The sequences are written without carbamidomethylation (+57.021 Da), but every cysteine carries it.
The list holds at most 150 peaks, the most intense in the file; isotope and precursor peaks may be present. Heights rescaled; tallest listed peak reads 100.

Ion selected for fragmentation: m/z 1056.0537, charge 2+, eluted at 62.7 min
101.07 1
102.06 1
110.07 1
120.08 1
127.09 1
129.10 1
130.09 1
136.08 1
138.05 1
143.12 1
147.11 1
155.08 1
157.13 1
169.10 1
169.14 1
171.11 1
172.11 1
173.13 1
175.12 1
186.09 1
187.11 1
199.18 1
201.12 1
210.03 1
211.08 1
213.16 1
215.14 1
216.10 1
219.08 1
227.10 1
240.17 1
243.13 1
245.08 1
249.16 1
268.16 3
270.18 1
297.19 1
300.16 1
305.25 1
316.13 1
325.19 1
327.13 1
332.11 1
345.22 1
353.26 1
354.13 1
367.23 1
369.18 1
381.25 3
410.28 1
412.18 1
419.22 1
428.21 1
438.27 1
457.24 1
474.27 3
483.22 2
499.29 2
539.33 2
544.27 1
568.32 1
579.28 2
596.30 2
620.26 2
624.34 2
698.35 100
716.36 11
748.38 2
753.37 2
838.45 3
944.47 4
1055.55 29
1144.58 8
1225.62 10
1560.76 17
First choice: GIPGLLWETSLLDP(+15.99)EEGIR (confidence 0.40)
Precursor neutral mass: 2110.093 Da
Matched peaks:
m/z 102.06: imm(E)
m/z 127.09: int PG-CO
m/z 143.12: a2
m/z 155.08: int PG
m/z 171.11: b2
m/z 173.13: int SL-CO
m/z 175.12: y1
m/z 201.12: int SL
m/z 240.17: a3
m/z 268.16: b3
m/z 297.19: a4
m/z 300.16: int EGI
m/z 316.13: int WE
m/z 325.19: b4
m/z 345.22: y3
m/z 381.25: int IPGL
m/z 410.28: a5
m/z 438.27: b5
m/z 474.27: y4
m/z 698.35: y6-H2O
m/z 716.36: y6
m/z 944.47: y8
m/z 1144.58: y10
m/z 1560.76: y13

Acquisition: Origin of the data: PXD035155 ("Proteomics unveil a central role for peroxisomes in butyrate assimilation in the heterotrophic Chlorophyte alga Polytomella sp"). Species: Polytomella sp. SAG 198.80. Sample conditions: strain: SAG 198.80; material: cells; medium: HBP medium with butyrate (1 gC/L); time: exponential growth phase. Enzymatic digestion was performed using trypsin. These spectra were measured on Q Exactive HF.